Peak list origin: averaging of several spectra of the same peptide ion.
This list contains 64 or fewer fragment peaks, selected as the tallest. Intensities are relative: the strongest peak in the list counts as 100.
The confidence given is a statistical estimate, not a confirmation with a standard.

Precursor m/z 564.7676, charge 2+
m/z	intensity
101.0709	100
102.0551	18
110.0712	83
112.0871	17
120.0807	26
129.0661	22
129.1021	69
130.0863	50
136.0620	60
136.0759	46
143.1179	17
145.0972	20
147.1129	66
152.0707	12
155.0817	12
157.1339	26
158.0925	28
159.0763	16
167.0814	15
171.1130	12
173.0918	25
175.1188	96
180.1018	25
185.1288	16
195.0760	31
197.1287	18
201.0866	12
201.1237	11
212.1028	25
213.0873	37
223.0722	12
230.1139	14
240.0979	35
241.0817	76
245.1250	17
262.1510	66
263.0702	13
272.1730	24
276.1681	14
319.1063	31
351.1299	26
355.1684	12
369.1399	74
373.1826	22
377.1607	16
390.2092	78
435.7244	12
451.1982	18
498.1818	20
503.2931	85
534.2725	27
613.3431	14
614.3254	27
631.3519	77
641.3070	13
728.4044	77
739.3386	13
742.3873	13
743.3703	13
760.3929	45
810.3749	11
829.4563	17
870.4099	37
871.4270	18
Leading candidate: Q[-17.0265]EQEQLQSR - 99%
PTMs: cyclisation to pyroglutamate on Q1
Molecular formula: C45H73N15O19
Monoisotopic mass: 1127.5207 Da
Bonds covered: 7 of 8
Taxon: Escherichia coli
Labelled peaks:
175.12	y1
262.15	y2
390.21	y3
503.29	y4
631.35	y5
760.39	y6
241.08	b2
369.14	b3
498.18	b4
158.09	y1-NH3
245.13	y2-NH3
373.18	y3-NH3
613.34	y5-H2O
614.33	y5-NH3
742.39	y6-H2O
743.37	y6-NH3
871.43	y7-NH3
435.72	y7-H2O++
223.07	b2-H2O
351.13	b3-H2O
213.09	a2
101.07	imm. Q
102.06	imm. E
112.09	imm. R-NH3

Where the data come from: The sample analysed here came from Escherichia coli. Method used for fragmentation: HCD.